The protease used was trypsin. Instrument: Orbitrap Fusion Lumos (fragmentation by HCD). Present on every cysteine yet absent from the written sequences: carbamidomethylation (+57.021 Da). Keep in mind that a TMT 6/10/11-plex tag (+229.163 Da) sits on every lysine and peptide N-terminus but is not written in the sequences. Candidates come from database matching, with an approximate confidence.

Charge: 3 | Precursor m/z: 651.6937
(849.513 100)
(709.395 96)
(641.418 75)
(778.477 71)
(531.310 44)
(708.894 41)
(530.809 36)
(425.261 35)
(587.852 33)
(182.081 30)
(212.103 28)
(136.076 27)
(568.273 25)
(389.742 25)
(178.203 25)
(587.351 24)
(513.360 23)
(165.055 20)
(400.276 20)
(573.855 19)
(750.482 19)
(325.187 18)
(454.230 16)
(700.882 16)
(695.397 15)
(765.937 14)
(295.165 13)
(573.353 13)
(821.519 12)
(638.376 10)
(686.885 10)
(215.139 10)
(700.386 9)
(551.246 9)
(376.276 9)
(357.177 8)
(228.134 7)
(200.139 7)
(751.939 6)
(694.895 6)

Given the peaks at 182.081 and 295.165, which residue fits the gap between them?
Observed 113.084, residue mass 113.084, matched to leucine or isoleucine (L/I).

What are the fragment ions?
{"136.076": "immonium Y", "182.081": "y_1", "200.139": "internal-NL-CO", "212.103": "internal-PN", "228.134": "internal-NL", "295.165": "y_2", "325.187": "internal-PNL", "357.177": "internal-NLE", "389.742": "b_5²⁺", "400.276": "b_2", "425.261": "b_6²⁺", "454.230": "internal-PNLE", "513.360": "b_3", "530.809": "b_8²⁺", "531.310": "b_8²⁺ iso1", "568.273": "internal-PNLEN", "587.351": "b_9²⁺", "587.852": "b_9²⁺ iso1", "641.418": "b_4", "700.386": "b_11-NH3²⁺", "700.882": "b_11-NH3²⁺ iso1", "708.894": "b_11²⁺", "750.482": "a_5", "778.477": "b_5", "821.519": "a_6", "849.513": "b_6"}

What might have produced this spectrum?
1. GIIQHAPNLENIELY: 99%

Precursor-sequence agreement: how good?
The m/z calculates to 651.6929, so the error is +1.2 ppm.

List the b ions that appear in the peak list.
b2, b3, b4, b5, b6, b8, b9 and b11.

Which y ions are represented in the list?
y1 and y2.

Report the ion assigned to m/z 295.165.
mz=295.165; ion=y_2; description=the last 2 residues (LY), charge 1+